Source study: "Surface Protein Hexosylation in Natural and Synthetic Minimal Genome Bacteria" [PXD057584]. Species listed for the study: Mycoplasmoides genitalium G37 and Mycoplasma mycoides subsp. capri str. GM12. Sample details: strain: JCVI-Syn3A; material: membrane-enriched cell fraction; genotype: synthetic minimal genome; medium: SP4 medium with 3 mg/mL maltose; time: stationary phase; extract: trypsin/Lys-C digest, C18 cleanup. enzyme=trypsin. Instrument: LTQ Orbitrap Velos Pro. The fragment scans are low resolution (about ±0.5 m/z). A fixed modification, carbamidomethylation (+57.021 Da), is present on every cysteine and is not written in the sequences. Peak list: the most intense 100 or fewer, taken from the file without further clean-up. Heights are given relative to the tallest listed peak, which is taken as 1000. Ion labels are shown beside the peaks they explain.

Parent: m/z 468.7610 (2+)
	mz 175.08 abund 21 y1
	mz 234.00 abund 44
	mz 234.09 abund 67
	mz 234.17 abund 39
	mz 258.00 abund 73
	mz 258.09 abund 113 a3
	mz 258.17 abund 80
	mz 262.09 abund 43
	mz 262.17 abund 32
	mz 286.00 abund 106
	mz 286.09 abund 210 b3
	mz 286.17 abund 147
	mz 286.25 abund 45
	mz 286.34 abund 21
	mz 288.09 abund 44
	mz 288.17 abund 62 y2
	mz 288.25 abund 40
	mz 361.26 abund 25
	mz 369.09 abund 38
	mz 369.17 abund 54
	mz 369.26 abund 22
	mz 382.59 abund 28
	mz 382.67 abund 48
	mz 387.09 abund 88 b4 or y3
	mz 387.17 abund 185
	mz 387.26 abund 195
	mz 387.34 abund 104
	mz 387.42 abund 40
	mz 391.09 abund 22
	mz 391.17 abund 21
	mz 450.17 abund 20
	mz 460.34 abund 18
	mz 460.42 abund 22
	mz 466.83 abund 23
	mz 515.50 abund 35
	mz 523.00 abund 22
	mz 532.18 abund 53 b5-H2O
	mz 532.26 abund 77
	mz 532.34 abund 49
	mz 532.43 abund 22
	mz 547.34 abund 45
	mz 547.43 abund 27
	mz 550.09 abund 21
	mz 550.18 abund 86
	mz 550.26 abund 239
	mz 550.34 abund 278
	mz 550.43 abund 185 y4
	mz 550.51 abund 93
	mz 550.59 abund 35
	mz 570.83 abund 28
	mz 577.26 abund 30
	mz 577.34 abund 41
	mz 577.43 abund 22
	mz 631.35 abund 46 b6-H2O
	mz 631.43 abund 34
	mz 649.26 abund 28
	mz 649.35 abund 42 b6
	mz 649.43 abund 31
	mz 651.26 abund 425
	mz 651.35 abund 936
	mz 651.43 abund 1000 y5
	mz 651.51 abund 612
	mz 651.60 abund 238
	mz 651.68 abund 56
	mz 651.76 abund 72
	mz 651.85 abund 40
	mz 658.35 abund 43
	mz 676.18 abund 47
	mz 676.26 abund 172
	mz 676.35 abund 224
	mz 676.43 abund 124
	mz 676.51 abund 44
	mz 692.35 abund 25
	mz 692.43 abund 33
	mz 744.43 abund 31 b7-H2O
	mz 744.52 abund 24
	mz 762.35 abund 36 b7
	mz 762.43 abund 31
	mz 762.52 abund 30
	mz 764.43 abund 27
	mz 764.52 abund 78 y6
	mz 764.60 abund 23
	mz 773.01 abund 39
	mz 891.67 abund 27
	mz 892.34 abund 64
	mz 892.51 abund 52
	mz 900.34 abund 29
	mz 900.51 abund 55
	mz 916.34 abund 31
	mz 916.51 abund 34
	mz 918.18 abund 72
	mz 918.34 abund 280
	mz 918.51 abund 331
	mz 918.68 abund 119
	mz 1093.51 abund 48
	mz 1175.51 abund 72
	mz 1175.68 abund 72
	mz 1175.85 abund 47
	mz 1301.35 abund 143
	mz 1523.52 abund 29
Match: DGITYVIR
Confidence in the match: 0.99
Not ruled out: none in contention
Chemical formula: C42H69N11O13 | Calculated mass: 935.5076 Da | Error: -0.2 ppm | Explained intensity: 20% | Cleavages seen: 5 of 7 | Termini: one end was not made by the enzyme